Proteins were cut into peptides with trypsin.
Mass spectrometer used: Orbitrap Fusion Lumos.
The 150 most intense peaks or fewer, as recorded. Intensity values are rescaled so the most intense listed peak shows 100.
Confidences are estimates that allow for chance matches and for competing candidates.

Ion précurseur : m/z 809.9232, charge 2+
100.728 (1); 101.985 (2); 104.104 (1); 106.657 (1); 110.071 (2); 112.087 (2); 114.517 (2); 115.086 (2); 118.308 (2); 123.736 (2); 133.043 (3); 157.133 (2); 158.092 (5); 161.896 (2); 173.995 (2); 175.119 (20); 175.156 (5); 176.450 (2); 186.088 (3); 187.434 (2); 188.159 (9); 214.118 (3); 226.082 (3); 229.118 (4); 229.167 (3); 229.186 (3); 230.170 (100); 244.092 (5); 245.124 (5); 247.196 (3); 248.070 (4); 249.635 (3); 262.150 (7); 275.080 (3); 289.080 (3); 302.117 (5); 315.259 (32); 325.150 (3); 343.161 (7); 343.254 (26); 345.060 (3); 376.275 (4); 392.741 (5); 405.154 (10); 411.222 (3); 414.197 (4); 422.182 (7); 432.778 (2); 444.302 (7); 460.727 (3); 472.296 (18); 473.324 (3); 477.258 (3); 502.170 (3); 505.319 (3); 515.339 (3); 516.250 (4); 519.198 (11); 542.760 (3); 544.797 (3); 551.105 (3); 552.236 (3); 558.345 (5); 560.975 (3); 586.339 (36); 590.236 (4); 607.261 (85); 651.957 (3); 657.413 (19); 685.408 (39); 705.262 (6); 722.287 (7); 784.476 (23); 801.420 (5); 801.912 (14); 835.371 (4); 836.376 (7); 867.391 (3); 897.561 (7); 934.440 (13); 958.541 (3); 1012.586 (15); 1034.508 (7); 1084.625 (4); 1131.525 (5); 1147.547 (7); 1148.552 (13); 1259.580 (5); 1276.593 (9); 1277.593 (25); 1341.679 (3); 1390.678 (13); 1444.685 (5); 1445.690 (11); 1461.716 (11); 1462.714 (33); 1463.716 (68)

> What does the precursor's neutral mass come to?
Mass (neutral) 1617.832 Da, computed as (m/z − 1.00728) × 2.

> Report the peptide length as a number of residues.
12 amino acid residues.

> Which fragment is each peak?
112.087  imm(R-NH3)
133.043  imm(C(cam))
158.092  y1-NH3
175.119  y1
186.088  int. AN
214.118  int. NV
226.082  int. EN-H2O
229.118  int. LD
230.170  whole tag
244.092  int. EN
245.124  y2-NH3
248.070  int. C[Carbamidomethyl]S
262.150  y2
275.080  int. NC[Carbamidomethyl]
315.259  a1
325.150  int. ENV-H2O
343.161  int. ENV
343.254  b1
405.154  y3-NH3
414.197  int. LDAN
422.182  y3
444.302  a2
472.296  b2
519.198  y4-NH3
558.345  a3
586.339  b3
590.236  y5-NH3
607.261  y5
657.413  a4
685.408  b4
705.262  y6-NH3
722.287  y6
784.476  b5
835.371  y7
897.561  b6
934.440  y8
1012.586  b7
1147.547  y10
1276.593  y11

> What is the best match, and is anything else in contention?
1. [TMT6plex]-IENVVLDANC[Carbamidomethyl]SR (0.99)

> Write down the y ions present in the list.
y1, y2, y3, y5, y6, y7, y8, y10 and y11.

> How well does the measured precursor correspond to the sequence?
With a calculated m/z of 809.9246, the error comes to -1.8 ppm.

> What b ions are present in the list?
b1, b2, b3, b4, b5, b6 and b7.

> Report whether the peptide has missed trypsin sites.
None present.